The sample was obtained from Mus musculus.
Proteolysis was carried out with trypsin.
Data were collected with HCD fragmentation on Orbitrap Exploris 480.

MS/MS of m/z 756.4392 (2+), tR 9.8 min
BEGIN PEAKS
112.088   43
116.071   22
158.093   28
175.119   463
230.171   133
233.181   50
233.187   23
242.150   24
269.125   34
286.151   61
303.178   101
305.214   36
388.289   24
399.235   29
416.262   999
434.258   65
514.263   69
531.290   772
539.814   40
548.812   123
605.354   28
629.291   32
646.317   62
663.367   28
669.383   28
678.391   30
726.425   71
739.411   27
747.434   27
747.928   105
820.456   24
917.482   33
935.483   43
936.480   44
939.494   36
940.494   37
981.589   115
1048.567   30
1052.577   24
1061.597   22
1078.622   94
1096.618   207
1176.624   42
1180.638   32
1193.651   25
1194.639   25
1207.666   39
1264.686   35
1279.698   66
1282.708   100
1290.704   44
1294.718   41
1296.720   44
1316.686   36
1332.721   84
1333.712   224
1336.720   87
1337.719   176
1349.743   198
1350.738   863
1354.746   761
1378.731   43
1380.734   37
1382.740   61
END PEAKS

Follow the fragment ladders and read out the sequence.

The uncharged mass of the precursor at m/z 756.4392 (2+) is 1510.864 Da.

From the C-terminus, the y series, with water plus one proton (19.018) as its origin:
y1 175.119: +156.101 = R
y2 303.178: +128.059 = Q
y3 416.262: +113.084 = L/I
y4 531.290: +115.028 = D
y5 646.317: +115.027 = D
y6 1078.622: +432.305 = K(+304.21)
Delta (MH+ - last y): 433.25 = E with the terminal +304.21

Here is the b series, read from the N-terminus and starting from a proton (1.007):
b1 434.258: +433.251 = E with the terminal +304.21
b3 981.589: +547.331 = a gap that may be D + K(+304.21) (this step gives no order)
b4 1096.618: +115.029 = D
From the last b ion to the whole peptide (MH+ - H2O): 397.24 = an unassigned stretch

The matched peptide reads [TMTpro]-EK[TMTpro]DDIQR and has a calculated mass of 1510.860 Da. The mass differences alone cannot distinguish L from I.

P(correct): 99%
Fragment ions: 416.262: y3; 531.290: y4; 175.119: y1; 1096.618: b4; 548.812: b4++; 981.589: b3; 747.928: precursor-NH3++; 303.178: y2; 1078.622: y6; 514.263: y4-NH3; 434.258: b1; 646.317: y5; 286.151: y2-NH3; 112.088: imm(R-NH3); 539.814: y6++; 305.214: tag ion; 629.291: y5-NH3; 399.235: y3-NH3; 158.093: y1-NH3; 669.383: b6++; 605.354: b5++; 663.367: int(K[TMTpro]DD); 747.434: precursor-H2O++; 242.150: int(IQ); 1061.597: y6-NH3